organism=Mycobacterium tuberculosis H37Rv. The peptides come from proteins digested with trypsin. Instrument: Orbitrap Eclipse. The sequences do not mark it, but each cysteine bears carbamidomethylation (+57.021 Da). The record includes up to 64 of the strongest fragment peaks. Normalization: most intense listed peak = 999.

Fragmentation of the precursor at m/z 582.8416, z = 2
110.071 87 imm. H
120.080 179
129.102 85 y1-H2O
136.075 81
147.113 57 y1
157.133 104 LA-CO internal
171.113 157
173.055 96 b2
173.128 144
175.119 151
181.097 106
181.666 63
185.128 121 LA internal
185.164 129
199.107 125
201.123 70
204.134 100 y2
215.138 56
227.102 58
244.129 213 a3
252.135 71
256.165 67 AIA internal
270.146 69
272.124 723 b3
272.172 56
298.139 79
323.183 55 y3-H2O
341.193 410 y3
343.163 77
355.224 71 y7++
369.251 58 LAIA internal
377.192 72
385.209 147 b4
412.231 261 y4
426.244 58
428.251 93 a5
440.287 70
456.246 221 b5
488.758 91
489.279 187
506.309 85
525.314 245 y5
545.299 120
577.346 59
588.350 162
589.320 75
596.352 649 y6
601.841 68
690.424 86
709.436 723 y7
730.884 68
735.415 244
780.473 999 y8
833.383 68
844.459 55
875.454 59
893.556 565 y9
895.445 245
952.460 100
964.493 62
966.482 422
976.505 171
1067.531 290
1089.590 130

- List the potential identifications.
  DGVLAIALAHGK
Estimated probability: 0.99
Lower-ranked matches: nothing close

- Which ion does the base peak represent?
  m/z 780.473: y8, the last 8 residues (AIALAHGK), charge 1+.

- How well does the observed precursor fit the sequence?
  By calculation the m/z is 582.8404, which means an error of +2.1 ppm.

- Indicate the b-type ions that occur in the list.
  b2, b3, b4 and b5.

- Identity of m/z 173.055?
  m/z 173.055 corresponds to b2, i.e. the first 2 residues (DG), charge 1+.